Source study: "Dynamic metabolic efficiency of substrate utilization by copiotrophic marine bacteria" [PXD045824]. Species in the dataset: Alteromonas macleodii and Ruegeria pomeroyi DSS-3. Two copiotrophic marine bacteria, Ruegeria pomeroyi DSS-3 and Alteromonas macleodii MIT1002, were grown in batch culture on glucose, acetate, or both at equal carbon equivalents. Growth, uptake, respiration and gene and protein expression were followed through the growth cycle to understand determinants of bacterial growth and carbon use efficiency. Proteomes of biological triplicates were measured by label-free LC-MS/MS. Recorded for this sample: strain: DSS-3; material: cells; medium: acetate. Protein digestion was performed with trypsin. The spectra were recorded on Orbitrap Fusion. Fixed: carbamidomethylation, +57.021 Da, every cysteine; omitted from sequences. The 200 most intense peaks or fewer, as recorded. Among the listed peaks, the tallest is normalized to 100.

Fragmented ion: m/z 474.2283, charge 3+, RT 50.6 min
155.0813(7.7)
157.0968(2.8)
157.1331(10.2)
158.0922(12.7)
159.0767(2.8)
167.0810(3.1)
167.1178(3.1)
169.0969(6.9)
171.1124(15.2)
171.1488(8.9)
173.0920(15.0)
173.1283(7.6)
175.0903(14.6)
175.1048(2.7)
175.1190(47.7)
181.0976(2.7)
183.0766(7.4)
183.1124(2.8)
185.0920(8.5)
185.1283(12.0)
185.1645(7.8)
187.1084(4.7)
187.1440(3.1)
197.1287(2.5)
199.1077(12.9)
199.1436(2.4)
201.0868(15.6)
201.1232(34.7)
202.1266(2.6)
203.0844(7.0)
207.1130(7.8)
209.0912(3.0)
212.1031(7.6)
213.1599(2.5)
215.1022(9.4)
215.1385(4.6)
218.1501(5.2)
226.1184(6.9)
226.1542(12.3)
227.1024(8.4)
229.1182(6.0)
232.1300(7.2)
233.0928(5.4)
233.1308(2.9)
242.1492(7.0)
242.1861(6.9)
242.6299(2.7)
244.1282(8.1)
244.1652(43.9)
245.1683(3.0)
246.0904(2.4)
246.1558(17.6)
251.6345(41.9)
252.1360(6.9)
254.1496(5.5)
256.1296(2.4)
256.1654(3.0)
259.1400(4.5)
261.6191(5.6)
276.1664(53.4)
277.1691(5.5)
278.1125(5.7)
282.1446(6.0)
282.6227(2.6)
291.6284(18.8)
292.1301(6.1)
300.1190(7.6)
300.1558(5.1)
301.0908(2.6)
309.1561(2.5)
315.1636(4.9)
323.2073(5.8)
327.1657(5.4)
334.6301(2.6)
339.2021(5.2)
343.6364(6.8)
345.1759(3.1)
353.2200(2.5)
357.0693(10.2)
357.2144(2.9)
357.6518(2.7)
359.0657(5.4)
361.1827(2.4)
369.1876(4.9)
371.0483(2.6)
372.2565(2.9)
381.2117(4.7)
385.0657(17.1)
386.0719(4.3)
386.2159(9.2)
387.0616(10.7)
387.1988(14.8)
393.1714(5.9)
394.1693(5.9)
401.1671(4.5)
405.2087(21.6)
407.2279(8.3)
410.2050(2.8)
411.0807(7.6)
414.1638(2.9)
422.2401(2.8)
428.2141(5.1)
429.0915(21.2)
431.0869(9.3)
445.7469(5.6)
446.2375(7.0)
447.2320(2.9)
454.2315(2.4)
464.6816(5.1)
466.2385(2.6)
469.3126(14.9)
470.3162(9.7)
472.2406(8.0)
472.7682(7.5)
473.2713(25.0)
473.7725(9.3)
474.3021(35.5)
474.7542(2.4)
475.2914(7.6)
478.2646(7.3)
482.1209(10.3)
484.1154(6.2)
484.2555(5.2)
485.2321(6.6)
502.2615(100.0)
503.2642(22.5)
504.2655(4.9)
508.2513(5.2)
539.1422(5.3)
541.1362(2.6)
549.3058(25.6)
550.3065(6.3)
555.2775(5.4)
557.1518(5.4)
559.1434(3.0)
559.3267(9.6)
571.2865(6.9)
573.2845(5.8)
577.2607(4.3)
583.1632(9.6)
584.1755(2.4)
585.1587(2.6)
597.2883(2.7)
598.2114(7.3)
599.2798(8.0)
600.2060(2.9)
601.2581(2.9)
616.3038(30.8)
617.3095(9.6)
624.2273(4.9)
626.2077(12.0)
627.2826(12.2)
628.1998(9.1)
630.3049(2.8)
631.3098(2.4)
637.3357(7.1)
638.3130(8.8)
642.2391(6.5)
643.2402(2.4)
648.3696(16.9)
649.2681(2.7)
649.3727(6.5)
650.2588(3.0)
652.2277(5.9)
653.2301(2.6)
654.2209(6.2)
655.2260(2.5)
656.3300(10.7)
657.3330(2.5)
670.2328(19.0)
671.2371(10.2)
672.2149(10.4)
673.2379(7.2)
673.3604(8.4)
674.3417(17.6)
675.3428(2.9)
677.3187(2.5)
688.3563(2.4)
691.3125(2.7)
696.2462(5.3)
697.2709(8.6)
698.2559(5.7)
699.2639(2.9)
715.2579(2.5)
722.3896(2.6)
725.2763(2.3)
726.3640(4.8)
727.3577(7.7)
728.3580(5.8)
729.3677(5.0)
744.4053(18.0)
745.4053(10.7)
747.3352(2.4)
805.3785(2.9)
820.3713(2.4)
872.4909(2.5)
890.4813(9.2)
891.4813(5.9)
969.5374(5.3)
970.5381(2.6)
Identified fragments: 175.1190: y1 | 276.1664: y2 | 405.2087: y3 | 502.2615: y4 | 251.6345: y4^2 | 616.3038: y5 | 229.1182: b2 | 357.2144: b3 | 472.2406: b4 | 573.2845: b5 | 674.3417: b6 | 805.3785: b7 | 158.0922: y1-NH3 | 259.1400: y2-NH3 | 387.1988: y3-H2O | 484.2555: y4-H2O | 485.2321: y4-NH3 | 242.6299: y4-H2O^2 | 599.2798: y5-NH3 | 339.2021: b3-H2O | 454.2315: b4-H2O | 555.2775: b5-H2O | 656.3300: b6-H2O | 201.1232: a2 | 327.1657: int(KDT-H2O) | 345.1759: int(KDT) | 202.1266: a2 13C | 252.1360: y4^2 13C | 277.1691: y2 13C | 503.2642: y4 13C | 504.2655: y4 13C2 | 617.3095: y5 13C | 657.3330: b6-H2O 13C | 675.3428: b6 13C
Candidates:
- DLKDTTMNPETR, probability 0.99
PTMs: none
Theoretical neutral mass: 1419.6664 Da
Intensity explained: 31%
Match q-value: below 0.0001
Species: Ruegeria pomeroyi
Observed mass: 1419.663 Da
Apparently also in the isolation window: EAVVAAYPK, 2+, precursor 474.26. Ions: 201.0868: b2 | 244.1652: y2 | 300.1558: b3 | 407.2279: y3 | 478.2646: y4 | 549.3058: y5 | 648.3696: y6